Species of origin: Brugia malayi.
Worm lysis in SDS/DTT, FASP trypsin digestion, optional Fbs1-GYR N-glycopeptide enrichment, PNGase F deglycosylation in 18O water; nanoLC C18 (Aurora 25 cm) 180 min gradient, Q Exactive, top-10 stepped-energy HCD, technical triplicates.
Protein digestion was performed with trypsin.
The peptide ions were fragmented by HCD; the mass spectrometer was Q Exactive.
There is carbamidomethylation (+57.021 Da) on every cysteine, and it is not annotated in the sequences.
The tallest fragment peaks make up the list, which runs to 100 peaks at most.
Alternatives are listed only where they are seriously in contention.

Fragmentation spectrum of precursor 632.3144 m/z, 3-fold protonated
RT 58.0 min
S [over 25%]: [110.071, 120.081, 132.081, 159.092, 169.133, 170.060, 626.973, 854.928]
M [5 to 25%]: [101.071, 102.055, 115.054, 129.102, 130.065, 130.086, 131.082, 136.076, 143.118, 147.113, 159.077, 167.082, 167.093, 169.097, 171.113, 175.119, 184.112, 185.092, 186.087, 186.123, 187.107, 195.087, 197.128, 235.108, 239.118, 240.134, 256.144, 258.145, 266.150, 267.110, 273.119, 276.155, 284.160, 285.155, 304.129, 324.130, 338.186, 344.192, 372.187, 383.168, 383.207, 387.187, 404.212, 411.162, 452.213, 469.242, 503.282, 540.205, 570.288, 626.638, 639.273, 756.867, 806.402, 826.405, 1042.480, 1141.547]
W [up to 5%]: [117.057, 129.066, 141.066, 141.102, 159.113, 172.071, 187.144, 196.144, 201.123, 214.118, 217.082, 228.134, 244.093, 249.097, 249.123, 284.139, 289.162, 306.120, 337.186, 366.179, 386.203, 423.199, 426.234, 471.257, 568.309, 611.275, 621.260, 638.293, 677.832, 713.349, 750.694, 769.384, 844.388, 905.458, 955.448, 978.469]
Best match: WPVSANVVSEGHEVQEK, near certain
Formula: C83H127N23O28; Calculated mass: 1893.9221 Da; Error: -0.4 ppm; Share of listed intensity explained: 47%; Species: Brugia malayi; Order not fixed by the main ion series: N6-V7, H12-E13
Ions assigned: immonium Q 101.071; immonium E 102.055; immonium H 110.071; y1-H2O+ 129.102; y1-NH3+ 130.086; y1+ 147.113; immonium W 159.092; a2+ 256.144; y2-H2O+ 258.145; internal PVS-H2O 266.150; internal SAN 273.119; y2+ 276.155; b2+ 284.139; internal PVS 284.160; internal ANV 285.155; internal EGH-H2O 306.120; internal EGH 324.130; internal HEV 366.179; internal VSAN 372.187; b3+ 383.207; y3-H2O+ 386.203; y3-NH3+ 387.187; y3+ 404.212; internal SEGH 411.162; internal GHEV 423.199; internal PVSAN 469.242; y4+ 503.282; internal PVSANV 568.309; y16+++ 570.288; parent-NH3+++ 626.638; parent-NH3+++ 13C 626.973; b6-NH3+ 638.293; y12++ 677.832; y13++ 713.349; y14++ 756.867; y6+ 769.384; y15++ 806.402; y7+ 826.405; y16++ 854.928; y8+ 955.448; y9+ 1042.480; y10+ 1141.547